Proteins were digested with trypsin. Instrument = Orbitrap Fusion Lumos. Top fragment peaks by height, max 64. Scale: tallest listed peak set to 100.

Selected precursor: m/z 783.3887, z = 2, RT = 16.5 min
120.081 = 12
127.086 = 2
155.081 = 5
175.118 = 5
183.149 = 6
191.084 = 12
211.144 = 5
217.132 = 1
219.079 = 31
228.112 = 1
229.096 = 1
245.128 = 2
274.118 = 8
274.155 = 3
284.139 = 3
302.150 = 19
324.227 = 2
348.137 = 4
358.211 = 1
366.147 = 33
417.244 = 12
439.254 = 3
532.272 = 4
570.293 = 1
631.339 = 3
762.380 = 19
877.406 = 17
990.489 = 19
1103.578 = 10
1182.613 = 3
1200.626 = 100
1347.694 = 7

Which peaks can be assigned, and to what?
175.118: y1 +R; 417.244: y3 +LE; 532.272: y4 +D; 631.339: y5 +V; 762.380: y6 +M; 877.406: y7 +D; 990.489: y8 +L; 1103.578: y9 +L; 1200.626: y10 +P; 1347.694: y11 +F; 219.079: b2 +M(ox)A; 366.147: b3 +F; 1182.613: y10-H2O; 155.081: b2-CH4SO; 302.150: b3-CH4SO; 348.137: b3-H2O; 191.084: a2; 183.149: internal PL-CO; 211.144: internal PL; 217.132: internal FP-CO; 245.128: internal FP; 324.227: internal PLL; 358.211: internal FPL; 439.254: internal PLLD; 570.293: internal PLLDM; 120.081: imm F

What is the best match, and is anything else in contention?
M(ox)AFPLLDMVDLER
Match probability: 0.99

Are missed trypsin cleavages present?
No missed sites.

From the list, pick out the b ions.
b2 and b3.